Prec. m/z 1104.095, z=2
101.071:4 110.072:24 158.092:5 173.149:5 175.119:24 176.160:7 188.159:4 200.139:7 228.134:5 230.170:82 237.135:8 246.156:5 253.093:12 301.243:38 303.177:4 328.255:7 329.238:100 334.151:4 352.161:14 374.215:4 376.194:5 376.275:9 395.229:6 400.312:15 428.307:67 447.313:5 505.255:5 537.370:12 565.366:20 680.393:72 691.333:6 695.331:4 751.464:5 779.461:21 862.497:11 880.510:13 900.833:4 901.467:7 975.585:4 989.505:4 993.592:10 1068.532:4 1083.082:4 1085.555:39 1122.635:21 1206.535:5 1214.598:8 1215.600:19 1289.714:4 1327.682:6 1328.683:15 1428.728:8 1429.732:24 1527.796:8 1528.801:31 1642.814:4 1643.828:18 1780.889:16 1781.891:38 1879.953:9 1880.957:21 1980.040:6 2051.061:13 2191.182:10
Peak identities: 101.071 (Imm-Q) | 110.072 (Imm-H) | 158.092 (y1-NH3) | 175.119 (y1) | 230.170 (whole tag) | 237.135 (int. VH) | 246.156 (y2) | 253.093 (int. HD) | 301.243 (a1) | 329.238 (b1) | 352.161 (int. VHD) | 374.215 (y3) | 395.229 (int. PSPI) | 400.312 (a2) | 428.307 (b2) | 505.255 (y4) | 537.370 (a3) | 565.366 (b3) | 680.393 (b4) | 691.333 (y5) | 751.464 (a5) | 779.461 (b5) | 862.497 (b6-H2O) | 880.510 (b6) | 901.467 (y7) | 975.585 (b7-H2O) | 993.592 (b7) | 1068.532 (y9-NH3) | 1085.555 (y9) | 1122.635 (b8) | 1214.598 (y10) | 1327.682 (y11) | 1428.728 (y12) | 1527.796 (y13) | 1642.814 (y14)
Best candidate: (tmt)-VVHDVTIEPSPIWMQAR (confident, 99%)
Modified residues: a TMT 6/10/11-plex tag on the N-terminus
Molecular formula: C97[13C]4H160N25[15N]O27S
Calculated monoisotopic mass: 2206.1771 Da
Explained intensity: 69%
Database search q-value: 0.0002

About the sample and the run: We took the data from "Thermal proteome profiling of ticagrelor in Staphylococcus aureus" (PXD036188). The sample was taken from Staphylococcus aureus. The sample: tmt mix: ticagrelor doses and temperatures (2D thermal proteome profiling). Cleaved with trypsin. The mass spectrometer was Q Exactive.